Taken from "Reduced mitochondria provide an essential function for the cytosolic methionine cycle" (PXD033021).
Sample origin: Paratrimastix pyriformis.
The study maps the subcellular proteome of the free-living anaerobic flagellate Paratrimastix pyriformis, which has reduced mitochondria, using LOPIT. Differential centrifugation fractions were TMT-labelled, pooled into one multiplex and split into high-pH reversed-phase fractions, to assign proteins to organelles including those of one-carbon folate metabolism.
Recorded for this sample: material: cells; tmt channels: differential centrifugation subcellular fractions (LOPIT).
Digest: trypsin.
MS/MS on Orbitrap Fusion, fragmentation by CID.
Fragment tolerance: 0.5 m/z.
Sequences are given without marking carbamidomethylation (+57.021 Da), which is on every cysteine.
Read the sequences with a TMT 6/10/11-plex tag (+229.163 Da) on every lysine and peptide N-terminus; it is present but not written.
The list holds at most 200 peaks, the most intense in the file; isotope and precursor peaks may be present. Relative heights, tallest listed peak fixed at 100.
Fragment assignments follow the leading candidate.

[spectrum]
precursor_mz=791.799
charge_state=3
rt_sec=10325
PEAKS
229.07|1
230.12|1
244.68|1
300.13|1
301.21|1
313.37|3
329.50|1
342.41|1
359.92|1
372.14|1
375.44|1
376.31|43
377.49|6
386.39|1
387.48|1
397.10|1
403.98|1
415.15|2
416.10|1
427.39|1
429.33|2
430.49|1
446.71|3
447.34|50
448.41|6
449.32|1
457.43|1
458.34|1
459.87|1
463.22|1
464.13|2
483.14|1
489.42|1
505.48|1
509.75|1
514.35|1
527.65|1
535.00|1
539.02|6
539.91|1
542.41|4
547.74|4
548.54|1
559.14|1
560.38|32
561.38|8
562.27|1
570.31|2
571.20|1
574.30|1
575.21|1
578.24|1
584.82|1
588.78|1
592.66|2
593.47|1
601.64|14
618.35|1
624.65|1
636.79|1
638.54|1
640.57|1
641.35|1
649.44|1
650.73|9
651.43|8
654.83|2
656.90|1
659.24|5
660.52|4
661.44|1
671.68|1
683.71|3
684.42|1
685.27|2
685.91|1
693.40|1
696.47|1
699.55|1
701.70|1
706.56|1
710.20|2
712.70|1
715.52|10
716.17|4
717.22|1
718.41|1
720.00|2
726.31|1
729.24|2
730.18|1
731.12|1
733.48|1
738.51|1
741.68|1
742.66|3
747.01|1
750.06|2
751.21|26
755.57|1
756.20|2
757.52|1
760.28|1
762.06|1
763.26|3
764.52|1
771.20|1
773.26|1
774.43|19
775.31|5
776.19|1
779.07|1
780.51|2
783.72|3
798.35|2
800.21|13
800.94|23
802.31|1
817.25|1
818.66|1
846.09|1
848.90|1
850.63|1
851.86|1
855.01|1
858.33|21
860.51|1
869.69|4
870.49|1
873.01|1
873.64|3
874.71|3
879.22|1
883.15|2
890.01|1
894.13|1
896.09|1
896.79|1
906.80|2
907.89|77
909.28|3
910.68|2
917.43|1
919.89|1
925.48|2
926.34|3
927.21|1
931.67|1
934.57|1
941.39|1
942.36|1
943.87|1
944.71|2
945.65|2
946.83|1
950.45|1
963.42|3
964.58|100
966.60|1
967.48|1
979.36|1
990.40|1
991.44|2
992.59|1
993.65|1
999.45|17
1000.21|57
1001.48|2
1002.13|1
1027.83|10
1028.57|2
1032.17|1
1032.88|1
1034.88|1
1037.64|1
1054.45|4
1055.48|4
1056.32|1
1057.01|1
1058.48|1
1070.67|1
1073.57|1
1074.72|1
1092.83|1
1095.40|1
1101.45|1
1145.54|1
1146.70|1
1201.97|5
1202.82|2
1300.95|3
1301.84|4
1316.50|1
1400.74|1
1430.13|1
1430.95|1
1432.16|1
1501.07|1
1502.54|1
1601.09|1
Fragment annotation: 376.31 [y1 +K] | 447.34 [y2 +A] | 560.38 [y3 +I] | 774.43 [y5 +DV] | 873.64 [y6 +V] | 944.71 [y7 +A] | 660.52 [y10++ +FVE] | 798.35 [b6] | 601.64 [b10++] | 650.73 [b11++ +V] | 751.21 [b13++ +EA] | 800.94 [b14++ +V] | 858.33 [b15++ +D] | 907.89 [b16++ +V] | 999.45 [b18++ +IA] | 1301.84 [y10-H2O] | 780.51 [b6-H2O] | 715.52 [b12++ or y11-H2O++] | 377.49 [y1 13C] | 448.41 [y2 13C] | 561.38 [y3 13C] | 775.31 [y5 13C]
Likeliest peptide: VGALIDAGQFVEAVDVIAK
P(correct): 0.99
Other contenders: n/a
Mods: only the fixed ones | Cleavages seen: 11 of 18 | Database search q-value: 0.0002 | Protein match: Vacuolar-sorting protein 54 (PAPYR_1858, A0ABQ8URH0) | Precursor neutral mass: 2372.375 Da | Stretches of unproven order: V1-D6, A7-Q9